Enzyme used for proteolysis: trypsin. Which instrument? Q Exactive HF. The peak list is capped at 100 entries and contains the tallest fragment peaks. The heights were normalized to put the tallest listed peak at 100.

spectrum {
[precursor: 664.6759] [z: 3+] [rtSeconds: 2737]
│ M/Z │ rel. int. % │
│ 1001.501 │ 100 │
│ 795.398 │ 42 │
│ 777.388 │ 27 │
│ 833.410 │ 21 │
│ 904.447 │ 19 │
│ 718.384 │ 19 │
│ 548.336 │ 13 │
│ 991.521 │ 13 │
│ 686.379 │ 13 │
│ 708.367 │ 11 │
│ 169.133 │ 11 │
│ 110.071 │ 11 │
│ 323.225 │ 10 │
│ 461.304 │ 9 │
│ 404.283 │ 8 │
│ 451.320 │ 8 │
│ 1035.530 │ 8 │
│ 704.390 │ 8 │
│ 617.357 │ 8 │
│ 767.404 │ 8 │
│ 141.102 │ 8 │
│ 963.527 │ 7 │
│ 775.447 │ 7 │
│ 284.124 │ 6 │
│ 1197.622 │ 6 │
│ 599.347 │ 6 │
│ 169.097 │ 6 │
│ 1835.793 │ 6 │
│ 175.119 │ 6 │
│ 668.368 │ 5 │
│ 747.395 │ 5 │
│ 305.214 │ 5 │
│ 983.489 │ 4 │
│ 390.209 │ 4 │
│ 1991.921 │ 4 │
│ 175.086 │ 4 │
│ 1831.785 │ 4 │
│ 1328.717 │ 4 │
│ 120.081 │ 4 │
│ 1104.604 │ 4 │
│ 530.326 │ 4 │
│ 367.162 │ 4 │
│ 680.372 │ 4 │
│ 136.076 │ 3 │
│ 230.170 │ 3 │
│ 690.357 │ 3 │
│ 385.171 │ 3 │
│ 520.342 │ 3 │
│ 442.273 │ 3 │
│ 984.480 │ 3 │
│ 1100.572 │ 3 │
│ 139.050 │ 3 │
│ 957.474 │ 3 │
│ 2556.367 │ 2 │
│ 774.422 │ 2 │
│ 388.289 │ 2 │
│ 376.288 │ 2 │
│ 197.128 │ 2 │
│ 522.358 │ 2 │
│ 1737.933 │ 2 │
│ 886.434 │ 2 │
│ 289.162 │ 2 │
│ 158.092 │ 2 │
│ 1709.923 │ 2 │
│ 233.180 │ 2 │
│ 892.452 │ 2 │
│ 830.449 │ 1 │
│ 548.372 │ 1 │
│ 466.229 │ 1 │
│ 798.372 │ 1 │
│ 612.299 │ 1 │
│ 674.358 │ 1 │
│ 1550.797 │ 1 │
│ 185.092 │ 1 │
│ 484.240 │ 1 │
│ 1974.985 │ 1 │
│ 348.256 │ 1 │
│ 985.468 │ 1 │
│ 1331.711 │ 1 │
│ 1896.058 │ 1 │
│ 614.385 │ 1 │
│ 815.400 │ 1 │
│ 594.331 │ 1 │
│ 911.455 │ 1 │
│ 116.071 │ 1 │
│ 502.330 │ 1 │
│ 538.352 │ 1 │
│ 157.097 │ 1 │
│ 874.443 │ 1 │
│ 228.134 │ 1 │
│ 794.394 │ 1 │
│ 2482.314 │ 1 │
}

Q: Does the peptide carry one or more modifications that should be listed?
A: Yes, the peptide bears a TMTpro tag on the N-terminus and carbamidomethylation on C4.

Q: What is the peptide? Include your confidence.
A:
1. (+304.21)-VGSC(+57.02)SPVPADTVQTGGR: very strong

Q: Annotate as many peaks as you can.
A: 141.102 -> internal PA-CO | 157.097 -> internal SP-CO | 158.092 -> y1-NH3 | 169.097 -> internal PA | 169.133 -> internal PV-CO | 175.119 -> y1 | 185.092 -> internal SP | 197.128 -> internal PV | 228.134 -> internal VQ | 284.124 -> internal PAD | 289.162 -> y3 | 305.214 -> cleaved tag | 376.288 -> a1 | 385.171 -> internal PADT | 390.209 -> y4 | 404.283 -> b1 | 461.304 -> b2 | 484.240 -> internal PADTV | 520.342 -> a3 | 530.326 -> b3-H2O | 548.336 -> b3 | 612.299 -> internal PADTVQ | 680.372 -> a4 | 690.357 -> b4-H2O | 708.367 -> b4 | 718.384 -> y7 | 767.404 -> a5 | 777.388 -> b5-H2O | 795.398 -> b5 | 815.400 -> y8-H2O | 833.410 -> y8 | 874.443 -> b6-H2O | 886.434 -> y9-H2O | 892.452 -> b6 | 904.447 -> y9 | 963.527 -> a7 | 983.489 -> y10-H2O | 984.480 -> y10-NH3 | 991.521 -> b7 | 1001.501 -> y10 | 1100.572 -> y11 | 1197.622 -> y12

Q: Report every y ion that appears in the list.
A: y1, y3, y4, y7, y8, y9, y10, y11 and y12.

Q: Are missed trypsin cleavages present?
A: Zero missed sites.